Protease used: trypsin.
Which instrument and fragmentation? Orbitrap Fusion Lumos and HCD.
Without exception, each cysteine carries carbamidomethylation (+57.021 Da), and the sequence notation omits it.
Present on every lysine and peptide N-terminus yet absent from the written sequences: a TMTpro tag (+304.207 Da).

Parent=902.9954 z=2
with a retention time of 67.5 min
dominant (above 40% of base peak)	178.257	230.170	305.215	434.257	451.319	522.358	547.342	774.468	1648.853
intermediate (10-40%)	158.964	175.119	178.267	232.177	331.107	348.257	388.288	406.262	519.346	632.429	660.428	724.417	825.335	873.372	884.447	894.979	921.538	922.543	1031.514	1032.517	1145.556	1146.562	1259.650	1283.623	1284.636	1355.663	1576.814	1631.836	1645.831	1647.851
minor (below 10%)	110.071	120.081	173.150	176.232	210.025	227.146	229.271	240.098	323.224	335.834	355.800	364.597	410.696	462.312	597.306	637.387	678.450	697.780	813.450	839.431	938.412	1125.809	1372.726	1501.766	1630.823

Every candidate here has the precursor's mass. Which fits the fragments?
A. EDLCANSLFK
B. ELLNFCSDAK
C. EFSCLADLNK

It is B, ELLNFCSDAK. Counting the matched b and y ions gives 2 for A, 13 for B and 3 for C.

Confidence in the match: confident
Peak annotations: 451.319 is y1 +K; 522.358 is y2 +A; 637.387 is y3 +D; 724.417 is y4 +S; 884.447 is y5 +C; 1031.514 is y6 +F; 1145.556 is y7 +N; 434.257 is b1 +E; 547.342 is b2 +L; 660.428 is b3 +L; 774.468 is b4 +N; 921.538 is b5 +F; 1283.623 is b8 +CSD; 406.262 is a1; 519.346 is a2; 632.429 is a3; 120.081 is immonium F; 305.215 is whole tag; 1284.636 is b8+i